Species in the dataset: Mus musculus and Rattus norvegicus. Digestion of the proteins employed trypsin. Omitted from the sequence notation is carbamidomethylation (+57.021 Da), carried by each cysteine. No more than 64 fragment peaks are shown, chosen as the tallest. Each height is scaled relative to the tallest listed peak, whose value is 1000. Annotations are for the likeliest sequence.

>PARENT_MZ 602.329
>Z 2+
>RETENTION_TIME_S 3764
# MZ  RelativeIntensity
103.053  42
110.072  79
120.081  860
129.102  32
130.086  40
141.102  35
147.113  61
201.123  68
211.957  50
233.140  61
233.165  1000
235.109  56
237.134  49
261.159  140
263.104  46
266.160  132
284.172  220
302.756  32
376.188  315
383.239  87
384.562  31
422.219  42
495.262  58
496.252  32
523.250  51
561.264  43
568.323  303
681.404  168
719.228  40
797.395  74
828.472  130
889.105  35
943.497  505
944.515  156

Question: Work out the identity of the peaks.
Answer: a2 233.165, immonium F 120.081, y8 943.497, b3 376.188, y5 568.323, y2 284.172, y6 681.404, b2 261.159, y2-H2O 266.160, y7 828.472, y3 383.239, immonium H 110.072, y1 147.113, a4 495.262, int DF-CO 235.109, b4 523.250, int VH 237.134, int DF 263.104, y1-NH3 130.086, y1-H2O 129.102

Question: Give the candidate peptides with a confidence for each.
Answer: FIDFIGQVHK
Conf.: 0.99

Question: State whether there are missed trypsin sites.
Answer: No.

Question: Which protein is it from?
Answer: Receptor-type tyrosine-protein phosphatase S (Ptprs, B0V2N1, Mus musculus), residues 1815 to 1824; number of other genes with the same peptide: 12.